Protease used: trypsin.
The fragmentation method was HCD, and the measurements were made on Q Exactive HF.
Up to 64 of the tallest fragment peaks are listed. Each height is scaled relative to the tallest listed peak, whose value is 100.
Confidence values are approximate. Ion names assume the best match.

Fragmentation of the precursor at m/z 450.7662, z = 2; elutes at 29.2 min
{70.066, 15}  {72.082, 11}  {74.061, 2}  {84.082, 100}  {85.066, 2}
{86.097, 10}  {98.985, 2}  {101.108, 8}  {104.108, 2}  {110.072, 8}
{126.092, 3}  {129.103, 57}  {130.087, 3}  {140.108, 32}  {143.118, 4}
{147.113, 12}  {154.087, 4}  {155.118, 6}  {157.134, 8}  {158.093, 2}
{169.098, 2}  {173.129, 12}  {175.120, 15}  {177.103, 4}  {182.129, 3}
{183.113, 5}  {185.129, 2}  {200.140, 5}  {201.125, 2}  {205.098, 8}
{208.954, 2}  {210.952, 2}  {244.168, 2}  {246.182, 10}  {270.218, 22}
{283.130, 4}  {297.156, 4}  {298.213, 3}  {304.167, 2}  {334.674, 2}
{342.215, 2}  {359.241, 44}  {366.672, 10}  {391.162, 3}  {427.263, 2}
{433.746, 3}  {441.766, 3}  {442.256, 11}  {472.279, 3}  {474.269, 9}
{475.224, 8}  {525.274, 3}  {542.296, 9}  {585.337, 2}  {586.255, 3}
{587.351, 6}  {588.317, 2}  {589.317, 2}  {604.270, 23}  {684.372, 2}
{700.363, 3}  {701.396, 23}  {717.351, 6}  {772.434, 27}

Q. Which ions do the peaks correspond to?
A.
m/z 175.120: y_1+
m/z 359.241: y_2+
m/z 474.269: y_3+
m/z 587.351: y_4+
m/z 701.396: y_5+
m/z 772.434: y_6+
m/z 200.140: b_2+
m/z 427.263: b_4+
m/z 542.296: b_5+
m/z 158.093: y_1-NH3+
m/z 342.215: y_2-NH3+
m/z 684.372: y_5-NH3+
m/z 182.129: b_2-H2O+
m/z 183.113: b_2-NH3+
m/z 297.156: b_3-NH3+
m/z 525.274: b_5-NH3+
m/z 101.108: a_1+
m/z 441.766: precursor-H2O++
m/z 442.256: precursor-NH3++
m/z 84.082: Imm-K-NH3
m/z 86.097: Imm-L/I

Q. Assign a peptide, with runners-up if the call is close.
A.
1. KANLDK[+56.0262]R | fairly high, 90%